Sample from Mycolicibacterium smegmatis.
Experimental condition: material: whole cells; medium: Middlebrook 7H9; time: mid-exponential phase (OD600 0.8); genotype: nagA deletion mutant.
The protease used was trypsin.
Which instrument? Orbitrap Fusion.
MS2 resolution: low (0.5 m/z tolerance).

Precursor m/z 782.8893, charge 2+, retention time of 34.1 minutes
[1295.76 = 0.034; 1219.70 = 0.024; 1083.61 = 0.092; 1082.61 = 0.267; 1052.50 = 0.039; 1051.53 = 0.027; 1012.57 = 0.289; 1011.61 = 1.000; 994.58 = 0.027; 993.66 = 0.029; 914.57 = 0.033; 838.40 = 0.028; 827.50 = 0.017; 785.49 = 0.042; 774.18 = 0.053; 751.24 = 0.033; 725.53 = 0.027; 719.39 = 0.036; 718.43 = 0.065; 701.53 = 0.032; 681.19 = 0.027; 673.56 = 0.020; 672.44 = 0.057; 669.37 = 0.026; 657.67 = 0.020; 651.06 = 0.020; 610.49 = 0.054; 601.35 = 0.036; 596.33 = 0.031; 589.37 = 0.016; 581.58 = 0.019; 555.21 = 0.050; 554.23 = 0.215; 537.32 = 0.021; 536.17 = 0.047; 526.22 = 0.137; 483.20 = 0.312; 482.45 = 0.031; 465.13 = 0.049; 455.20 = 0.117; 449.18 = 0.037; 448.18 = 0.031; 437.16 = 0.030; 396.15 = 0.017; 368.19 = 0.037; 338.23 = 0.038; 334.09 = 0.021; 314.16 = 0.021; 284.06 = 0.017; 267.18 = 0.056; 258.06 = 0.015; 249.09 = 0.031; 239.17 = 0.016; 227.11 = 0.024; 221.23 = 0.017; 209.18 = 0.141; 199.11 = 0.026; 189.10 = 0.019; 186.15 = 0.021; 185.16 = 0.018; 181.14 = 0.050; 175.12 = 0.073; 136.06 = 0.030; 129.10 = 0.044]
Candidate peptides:
* DTEHAPELAAAQGVR	0.99
PTMs: none
Chemical formula: C65H105N21O24
Calculated mass: 1563.7641 Da
Backbone bonds with an ion: 9 of 14
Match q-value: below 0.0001
Source protein: Carboxyltransferase subunit of acetyl-CoA carboxylase (accD3, I7G8E8)
Residues: 412-426
Species: Mycolicibacterium smegmatis
Fragment matches:
[1295.76 = 0.034 (?); 1219.70 = 0.024 (y12); 1083.61 = 0.092 (y11 iso1); 1082.61 = 0.267 (y11); 1052.50 = 0.039 (?); 1051.53 = 0.027 (?); 1012.57 = 0.289 (y10 iso1); 1011.61 = 1.000 (y10); 994.58 = 0.027 (?); 993.66 = 0.029 (y10-H2O); 914.57 = 0.033 (y9); 838.40 = 0.028 (?); 827.50 = 0.017 (?); 785.49 = 0.042 (y8); 774.18 = 0.053 (?); 751.24 = 0.033 (?); 725.53 = 0.027 (y14 2+); 719.39 = 0.036 (?); 718.43 = 0.065 (?); 701.53 = 0.032 (?); 681.19 = 0.027 (?); 673.56 = 0.020 (y7 iso1); 672.44 = 0.057 (y7); 669.37 = 0.026 (?); 657.67 = 0.020 (?); 651.06 = 0.020 (?); 610.49 = 0.054 (y12 2+); 601.35 = 0.036 (y6); 596.33 = 0.031 (?); 589.37 = 0.016 (?); 581.58 = 0.019 (?); 555.21 = 0.050 (b5 iso1); 554.23 = 0.215 (b5); 537.32 = 0.021 (b5-H2O iso1); 536.17 = 0.047 (b5-H2O); 526.22 = 0.137 (a5); 483.20 = 0.312 (b4); 482.45 = 0.031 (?); 465.13 = 0.049 (b4-H2O); 455.20 = 0.117 (a4); 449.18 = 0.037 (?); 448.18 = 0.031 (?); 437.16 = 0.030 (?); 396.15 = 0.017 (?); 368.19 = 0.037 (?); 338.23 = 0.038 (?); 334.09 = 0.021 (?); 314.16 = 0.021 (y3-NH3); 284.06 = 0.017 (?); 267.18 = 0.056 (?); 258.06 = 0.015 (?); 249.09 = 0.031 (?); 239.17 = 0.016 (?); 227.11 = 0.024 (?); 221.23 = 0.017 (?); 209.18 = 0.141 (?); 199.11 = 0.026 (b2-H2O); 189.10 = 0.019 (a2); 186.15 = 0.021 (?); 185.16 = 0.018 (?); 181.14 = 0.050 (?); 175.12 = 0.073 (y1); 136.06 = 0.030 (?); 129.10 = 0.044 (?)]